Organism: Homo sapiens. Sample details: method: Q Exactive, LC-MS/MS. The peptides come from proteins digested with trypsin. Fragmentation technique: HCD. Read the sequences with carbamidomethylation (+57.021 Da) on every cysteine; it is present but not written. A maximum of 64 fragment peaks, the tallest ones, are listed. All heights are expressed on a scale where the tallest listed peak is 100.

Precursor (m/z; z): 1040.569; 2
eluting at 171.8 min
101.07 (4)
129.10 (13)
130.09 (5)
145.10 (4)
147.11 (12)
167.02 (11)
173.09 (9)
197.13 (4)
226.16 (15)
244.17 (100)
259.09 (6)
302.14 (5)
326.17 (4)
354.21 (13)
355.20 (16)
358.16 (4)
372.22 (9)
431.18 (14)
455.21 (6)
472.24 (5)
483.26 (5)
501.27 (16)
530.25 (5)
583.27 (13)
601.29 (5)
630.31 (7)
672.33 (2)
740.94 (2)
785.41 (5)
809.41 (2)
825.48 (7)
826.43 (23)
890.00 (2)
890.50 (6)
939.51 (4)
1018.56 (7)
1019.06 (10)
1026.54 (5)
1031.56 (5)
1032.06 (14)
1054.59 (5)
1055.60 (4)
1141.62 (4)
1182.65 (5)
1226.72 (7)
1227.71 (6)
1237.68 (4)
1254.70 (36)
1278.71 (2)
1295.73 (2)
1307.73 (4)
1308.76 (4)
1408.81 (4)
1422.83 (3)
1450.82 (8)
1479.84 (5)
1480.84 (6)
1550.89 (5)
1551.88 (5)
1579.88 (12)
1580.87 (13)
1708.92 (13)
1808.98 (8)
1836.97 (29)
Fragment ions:
101.07  imm. Q
129.10  y1-H2O
130.09  y1-NH3
145.10  a2
147.11  y1
173.09  b2
197.13  PV internal
226.16  y2-H2O
244.17  y2
259.09  EE internal
302.14  b3
326.17  PVE internal
354.21  y3-H2O
355.20  y3-NH3
358.16  EEV internal
372.22  y3
431.18  b4
455.21  PVEE internal
483.26  y4-H2O
501.27  y4
530.25  b5
583.27  b6-H2O
601.29  b6
630.31  y5
672.33  b7
785.41  b8
809.41  y7-NH3
825.48  y15++
826.43  y7
890.00  y16++
939.51  y8
1026.54  y9
1031.56  p-H2O++
1032.06  p-NH3++
1054.59  b10
1141.62  b11
1182.65  y10
1237.68  b12-NH3
1254.70  b12
1278.71  y11-NH3
1295.73  y11
1408.81  y12
1422.83  a14
1450.82  b14
1479.84  y13
1480.84  y13 13C
1550.89  y14
1551.88  a15
1579.88  b15
1708.92  b16
1808.98  a17
1836.97  b17
Possible peptides:
#1 TAEEVAALIRSLPVEEQPK, 99%
Modified residues: none | Formula: C91H154N24O31 | Intensity explained: 87% | Bond coverage: 16 of 18 | Protein: Pre-mRNA-processing-splicing factor 8 (PRPF8, Q6P2Q9) | Protein positions: 1841-1859 | Order not fixed by the main ion series: T1-A2, P13-V14